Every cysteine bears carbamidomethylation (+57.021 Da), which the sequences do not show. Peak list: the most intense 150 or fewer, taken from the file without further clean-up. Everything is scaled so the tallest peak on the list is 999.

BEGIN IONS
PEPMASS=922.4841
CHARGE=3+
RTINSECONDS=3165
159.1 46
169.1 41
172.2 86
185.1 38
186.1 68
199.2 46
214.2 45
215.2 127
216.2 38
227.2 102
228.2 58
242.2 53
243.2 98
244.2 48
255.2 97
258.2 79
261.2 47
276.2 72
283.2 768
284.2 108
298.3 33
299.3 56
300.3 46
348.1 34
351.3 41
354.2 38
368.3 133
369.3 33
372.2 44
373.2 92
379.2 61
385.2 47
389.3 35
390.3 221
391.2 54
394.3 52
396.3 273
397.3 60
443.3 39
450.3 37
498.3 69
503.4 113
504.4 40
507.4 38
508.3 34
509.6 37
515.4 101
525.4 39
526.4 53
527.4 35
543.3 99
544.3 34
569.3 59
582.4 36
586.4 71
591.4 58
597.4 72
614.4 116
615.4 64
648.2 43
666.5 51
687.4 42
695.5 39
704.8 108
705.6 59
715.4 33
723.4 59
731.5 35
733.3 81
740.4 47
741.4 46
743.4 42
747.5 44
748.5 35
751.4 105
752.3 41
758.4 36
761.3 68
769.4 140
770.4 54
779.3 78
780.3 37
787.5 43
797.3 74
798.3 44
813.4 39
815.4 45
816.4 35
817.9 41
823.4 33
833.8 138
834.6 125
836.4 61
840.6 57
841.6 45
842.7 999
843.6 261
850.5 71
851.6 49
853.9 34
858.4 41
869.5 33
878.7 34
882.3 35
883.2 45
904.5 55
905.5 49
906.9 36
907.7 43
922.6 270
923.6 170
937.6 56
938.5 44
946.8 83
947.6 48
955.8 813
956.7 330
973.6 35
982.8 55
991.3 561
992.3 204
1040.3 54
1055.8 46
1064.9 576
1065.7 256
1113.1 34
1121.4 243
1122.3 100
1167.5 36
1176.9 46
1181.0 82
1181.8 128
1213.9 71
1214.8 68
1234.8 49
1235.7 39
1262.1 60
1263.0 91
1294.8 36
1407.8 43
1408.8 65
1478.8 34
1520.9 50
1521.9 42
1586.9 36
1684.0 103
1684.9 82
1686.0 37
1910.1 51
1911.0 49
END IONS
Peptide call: LEPGQLFAPEPPVRPAESPSYINEK (0.99)
Formula: C126H193N31O39; Theoretical neutral mass: 2764.4072 Da; Error: +8.4 ppm; Intensity explained: 34%; Bond coverage: 12 of 24; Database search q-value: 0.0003; Source protein: Transmembrane protein (Tb03.48K5.720, Q582P1); Species: Trypanosoma brucei; Order not fixed by the main ion series: L1-E2, P3-Q5, P9-E10, P12-E17, S18-S20, E24-K25
Ion assignments:
ion	m/z
a2	215.2
b2	243.2
y2-H2O	258.2
y2	276.2
y3-H2O	372.2
y3-NH3	373.2
b4-H2O	379.2
y3	390.3
y3 isotope	391.2
y4	503.4
y4 isotope	504.4
b5	525.4
y5	666.5
y15++	842.7
y8	937.6
y17-H2O++ or y17-NH3++	946.8
y17++	955.8
y18++	991.3
y19++	1064.9
y20++	1121.4
y14	1586.9
y15	1684.0
y15 isotope	1684.9
y17	1910.1
y17 isotope	1911.0

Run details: The analysed material came from Trypanosoma brucei. Sample details: strain: procyclic form 29-13; material: mitochondrial extract; extract: streptavidin pulldown of biotinylated proteins; genotype: RESC8-TurboID, RESC14 RNAi. Protease for the digest: trypsin. Tandem mass spectra were obtained on Orbitrap Fusion Lumos by means of HCD fragmentation. Fragment m/z values are accurate only to about 0.5.